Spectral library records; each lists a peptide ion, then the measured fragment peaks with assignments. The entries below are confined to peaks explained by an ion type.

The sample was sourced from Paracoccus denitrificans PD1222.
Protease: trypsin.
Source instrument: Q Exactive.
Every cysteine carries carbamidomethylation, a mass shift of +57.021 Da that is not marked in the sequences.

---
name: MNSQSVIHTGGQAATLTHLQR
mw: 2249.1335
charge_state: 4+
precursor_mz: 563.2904
peakList:
  175.119: 47  # y1
  216.099: 39  # internal-TGG
  229.065: 37  # b2-NH3
  246.091: 56  # b2
  277.164: 14  # y4++
  303.132: 42  # internal-SQS
  303.178: 24  # y2
  327.689: 33  # y5++
  333.123: 23  # b3
  416.264: 45  # y3
  434.754: 14  # y7++
  553.321: 58  # y4
  654.366: 100  # y5
  677.361: 22  # y13++
  736.893: 13  # y14-H2O++
  745.895: 34  # y14++
  767.450: 53  # y6
  868.497: 79  # y7
  939.541: 32  # y8
ID confidence: 0.99